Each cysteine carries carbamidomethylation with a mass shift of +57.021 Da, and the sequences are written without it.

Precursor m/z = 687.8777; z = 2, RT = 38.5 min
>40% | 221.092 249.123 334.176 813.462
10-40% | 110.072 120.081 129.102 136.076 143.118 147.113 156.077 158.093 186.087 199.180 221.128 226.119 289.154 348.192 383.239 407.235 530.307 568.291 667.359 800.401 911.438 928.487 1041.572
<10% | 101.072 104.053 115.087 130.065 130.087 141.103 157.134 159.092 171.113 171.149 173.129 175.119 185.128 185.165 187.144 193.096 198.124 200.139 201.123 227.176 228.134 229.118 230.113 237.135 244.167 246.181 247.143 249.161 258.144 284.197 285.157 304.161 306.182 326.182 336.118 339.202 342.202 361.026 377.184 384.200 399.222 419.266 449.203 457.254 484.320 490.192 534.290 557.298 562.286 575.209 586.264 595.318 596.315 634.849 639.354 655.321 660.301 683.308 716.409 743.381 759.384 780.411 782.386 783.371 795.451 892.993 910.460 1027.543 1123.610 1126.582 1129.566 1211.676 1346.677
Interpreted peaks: y1 +K at 147.113, y2 +V at 246.181, y3 +H at 383.239, y4 +F at 530.307, y6 +SV at 716.409, y7 +P at 813.462, y7^2 at 407.235, y8 +D at 928.487, y9 +L at 1041.572, y11 +GL at 1211.676, b2 +YG at 221.092, b3 +L at 334.176, b5 +LD at 562.286, b10 at 1129.566, y1-H2O at 129.102, y1-NH3 at 130.087, y7-H2O at 795.451, a2 at 193.096, a3 at 306.182, a5 at 534.290, internal GL-CO at 143.118, internal GL at 171.113, internal LL-CO at 199.180, internal LD-CO at 201.123, internal LL at 227.176, internal LD at 229.118, internal HV at 237.135, internal VF at 247.143, internal GLL at 284.197, internal LLD at 342.202, internal VFH at 384.200, internal GLLD at 399.222, internal PSVFH at 568.291, internal PSVFHV at 667.359, imm. H at 110.072, imm. F at 120.081, imm. Y at 136.076
Candidates:
- YGLLDPSVFHVK (prob. 99%)
PTMs: none; Elemental formula: C66H99N15O17; Calculated mass: 1373.7343 Da; Precursor error: +4.7 ppm; Share of listed intensity explained: 56%; Backbone bonds with an ion: 10 of 11; Source protein: Nucleolar complex protein 4 homolog (NOC4L, Q9BVI4); Residues: 331-342; Stretches of unproven order: S7-V8

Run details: The sample material stems from Homo sapiens. Recorded for this sample: run type: fraction series; strain: Hep3B; material: cells; health: hepatocellular carcinoma; method: Q Exactive, data-dependent LC-MS/MS; fraction: fraction 15. The data were collected using HCD fragmentation.